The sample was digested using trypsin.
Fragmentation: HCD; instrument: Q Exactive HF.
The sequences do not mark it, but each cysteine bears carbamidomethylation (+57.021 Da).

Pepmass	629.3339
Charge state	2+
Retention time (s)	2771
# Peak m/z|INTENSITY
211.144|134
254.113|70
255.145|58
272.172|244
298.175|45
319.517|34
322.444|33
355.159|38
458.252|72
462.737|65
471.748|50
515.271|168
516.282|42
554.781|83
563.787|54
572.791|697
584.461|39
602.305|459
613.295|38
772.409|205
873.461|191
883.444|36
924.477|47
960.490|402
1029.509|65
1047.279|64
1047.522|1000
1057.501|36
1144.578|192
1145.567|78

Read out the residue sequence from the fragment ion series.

The neutral mass calculated from the precursor m/z 629.3339 and charge 2+ is 1256.653 Da.

The y ladder begins at 19.018 (water plus a proton) and is read from the C-terminus:
y2 272.172: +253.154 = a gap that could be P + R
y3 458.252: +186.080 = W
y4 515.271: +57.019 = G
y5 602.305: +87.034 = S
y(n) 772.409: +170.104 = a gap that could be A + V, or G + L/I
y(n) 873.461: +101.052 = T
y(n) 960.490: +87.029 = S
y(n) 1047.522: +87.032 = S
y(n) 1144.578: +97.056 = P
MH+ exceeds the last y ion by 113.08, corresponding to L/I

The b ions, taken from the N-terminus, build up from a proton (1.007):
b2 211.144: +210.137 = a gap that could be L/I + P
b3 298.175: +87.031 = S

That gives LPSST<170.104>SGW<253.154>; these steps do not settle the rest. Read L as L or I.

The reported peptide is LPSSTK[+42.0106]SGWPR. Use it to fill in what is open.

K[+42.0106] weighs 170.106, for the gap of 170.104.
PR weighs 253.154, for the gap of 253.154.
The whole peptide comes to 1256.651 Da, against 1256.653 measured.

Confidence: 99%
Explained peaks:
* 211.144 = b2
* 255.145 = y2-NH3
* 272.172 = y2
* 298.175 = b3
* 458.252 = y3
* 471.748 = y8-H2O^2+
* 515.271 = y4
* 563.787 = y10-H2O^2+
* 572.791 = y10^2+
* 602.305 = y5
* 772.409 = y6
* 873.461 = y7
* 960.490 = y8
* 1029.509 = y9-H2O
* 1047.522 = y9
* 1144.578 = y10